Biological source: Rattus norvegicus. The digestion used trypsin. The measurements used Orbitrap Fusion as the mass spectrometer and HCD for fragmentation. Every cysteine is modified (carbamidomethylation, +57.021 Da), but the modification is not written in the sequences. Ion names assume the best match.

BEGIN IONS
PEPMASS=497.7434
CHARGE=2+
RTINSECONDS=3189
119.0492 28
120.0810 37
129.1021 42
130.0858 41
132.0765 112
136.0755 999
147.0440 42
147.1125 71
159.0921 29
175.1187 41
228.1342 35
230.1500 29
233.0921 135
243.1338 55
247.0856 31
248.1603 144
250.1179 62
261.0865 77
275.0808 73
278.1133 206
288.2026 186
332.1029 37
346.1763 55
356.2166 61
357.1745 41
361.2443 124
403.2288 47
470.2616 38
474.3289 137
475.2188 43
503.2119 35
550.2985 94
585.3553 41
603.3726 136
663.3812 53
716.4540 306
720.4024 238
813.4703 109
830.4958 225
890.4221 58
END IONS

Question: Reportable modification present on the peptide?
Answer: Nope.

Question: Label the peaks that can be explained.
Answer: 175.1187 -> y1 | 288.2026 -> y2 | 403.2288 -> y3 | 550.2985 -> y4 | 663.3812 -> y5 | 720.4024 -> y6 | 275.0808 -> b2 | 332.1029 -> b3 | 247.0856 -> a2 | 120.0810 -> immonium F

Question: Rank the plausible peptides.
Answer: NCGLFDLR, 99%
Likely co-fragmented peptide: YNLEILTK/2 at m/z 497.28, with 147.1125 -> y1 | 248.1603 -> y2 | 278.1133 -> b2 | 361.2443 -> y3 | 474.3289 -> y4 | 603.3726 -> y5 | 716.4540 -> y6 | 830.4958 -> y7